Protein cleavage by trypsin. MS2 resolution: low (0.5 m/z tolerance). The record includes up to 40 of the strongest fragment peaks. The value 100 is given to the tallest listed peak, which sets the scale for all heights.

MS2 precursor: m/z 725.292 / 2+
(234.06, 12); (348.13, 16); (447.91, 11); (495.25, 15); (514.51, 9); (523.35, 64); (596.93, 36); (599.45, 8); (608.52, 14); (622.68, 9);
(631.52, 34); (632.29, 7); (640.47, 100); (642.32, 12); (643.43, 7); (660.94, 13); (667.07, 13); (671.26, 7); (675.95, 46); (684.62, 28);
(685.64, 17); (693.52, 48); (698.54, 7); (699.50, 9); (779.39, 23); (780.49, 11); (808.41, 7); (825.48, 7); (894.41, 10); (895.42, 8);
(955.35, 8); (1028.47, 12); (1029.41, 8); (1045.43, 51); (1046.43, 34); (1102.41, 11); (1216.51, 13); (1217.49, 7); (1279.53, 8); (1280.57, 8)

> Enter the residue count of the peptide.
Its length is 12 residues.

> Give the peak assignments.
y2 = 234.06, y3 = 348.13, y4 = 495.25, y5 = 642.32, y6 = 779.39, y7 = 894.41, y7^2+ = 447.91, y8 = 1045.43, y8^2+ = 523.35, y9^2+ = 596.93, y10 = 1279.53, y10^2+ = 640.47, y11^2+ = 675.95, b6 = 671.26, b7 = 808.41, b8 = 955.35, b9 = 1102.41, b10 = 1216.51, y6 13C = 780.49, y8 13C = 1046.43, b10 13C = 1217.49, y10 13C = 1280.57

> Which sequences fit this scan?
VASFC[+47.9847]DHM[+15.9949]FNSK (0.90)

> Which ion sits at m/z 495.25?
The ion y4 gives the peak at m/z 495.25; it corresponds to the last 4 residues (FNSK), charge 1+.

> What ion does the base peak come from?
m/z 640.47: y10^2+, the last 10 residues (SFCDHMFNSK), charge 2+.